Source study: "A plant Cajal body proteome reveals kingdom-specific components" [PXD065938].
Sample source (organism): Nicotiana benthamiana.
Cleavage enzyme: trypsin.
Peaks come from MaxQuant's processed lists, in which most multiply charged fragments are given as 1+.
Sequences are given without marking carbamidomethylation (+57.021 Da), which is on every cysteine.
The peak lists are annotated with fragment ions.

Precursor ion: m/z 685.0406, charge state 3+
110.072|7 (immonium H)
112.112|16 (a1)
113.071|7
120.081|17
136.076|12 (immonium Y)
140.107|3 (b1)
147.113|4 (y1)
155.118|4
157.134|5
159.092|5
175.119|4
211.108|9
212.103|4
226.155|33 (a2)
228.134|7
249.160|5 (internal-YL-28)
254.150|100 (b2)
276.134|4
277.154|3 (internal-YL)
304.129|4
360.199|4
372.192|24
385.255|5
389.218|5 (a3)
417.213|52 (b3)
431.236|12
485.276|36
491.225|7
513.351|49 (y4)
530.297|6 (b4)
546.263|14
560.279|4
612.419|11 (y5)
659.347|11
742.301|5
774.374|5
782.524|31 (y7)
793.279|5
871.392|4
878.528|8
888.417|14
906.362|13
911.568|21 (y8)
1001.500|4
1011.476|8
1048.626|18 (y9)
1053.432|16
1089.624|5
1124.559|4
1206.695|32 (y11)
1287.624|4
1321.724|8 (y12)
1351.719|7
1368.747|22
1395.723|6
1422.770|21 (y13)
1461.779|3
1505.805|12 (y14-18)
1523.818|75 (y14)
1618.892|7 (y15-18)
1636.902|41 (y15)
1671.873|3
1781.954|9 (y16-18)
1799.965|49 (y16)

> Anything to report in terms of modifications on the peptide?
Yep: an acetaldehyde adduct on the N-terminus.

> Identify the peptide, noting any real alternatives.
[Delta:H(2)C(2)]-LNYLTTDGTHEGLVPLRK
Est. probability: 90%

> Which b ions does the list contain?
b1, b2, b3 and b4.

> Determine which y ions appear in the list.
y1, y4, y5, y7, y8, y9, y11, y12, y13, y14, y15 and y16.

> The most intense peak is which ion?
That peak, m/z 254.150, is b2: the first 2 residues (LN), charge 1+.